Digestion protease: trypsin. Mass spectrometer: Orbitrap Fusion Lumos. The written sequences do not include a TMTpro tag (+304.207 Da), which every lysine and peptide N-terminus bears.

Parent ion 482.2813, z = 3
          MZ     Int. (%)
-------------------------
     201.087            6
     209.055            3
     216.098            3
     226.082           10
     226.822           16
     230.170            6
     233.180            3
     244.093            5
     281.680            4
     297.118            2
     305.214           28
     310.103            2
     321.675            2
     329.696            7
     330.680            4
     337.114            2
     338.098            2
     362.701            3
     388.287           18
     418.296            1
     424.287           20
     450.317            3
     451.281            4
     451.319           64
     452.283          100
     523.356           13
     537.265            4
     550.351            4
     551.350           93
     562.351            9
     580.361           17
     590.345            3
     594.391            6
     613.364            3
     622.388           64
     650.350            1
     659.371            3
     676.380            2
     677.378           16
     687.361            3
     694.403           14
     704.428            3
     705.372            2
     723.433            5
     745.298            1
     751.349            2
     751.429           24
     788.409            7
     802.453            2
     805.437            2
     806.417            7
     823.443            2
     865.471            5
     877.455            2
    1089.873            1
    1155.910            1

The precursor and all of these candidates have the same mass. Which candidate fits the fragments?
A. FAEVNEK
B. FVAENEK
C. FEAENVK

Option: B; peptide: FVAENEK. b and y ion matches: 6 for A, 9 for B and 2 for C.

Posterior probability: 0.99
Fragment annotation:
  201.09 internal AE
  216.10 internal EN-CO
  226.08 internal EN-H2O
  244.09 internal EN
  281.68 y2-H2O²⁺
  305.21 intact tag
  424.29 a1
  451.32 y1
  452.28 b1
  523.36 a2
  551.35 b2
  562.35 y2-H2O
  580.36 y2
  594.39 a3
  622.39 b3
  677.38 y3-NH3
  694.40 y3
  723.43 a4
  751.43 b4
  805.44 y4-H2O
  806.42 y4-NH3
  823.44 y4
  865.47 b5
  877.46 y5-NH3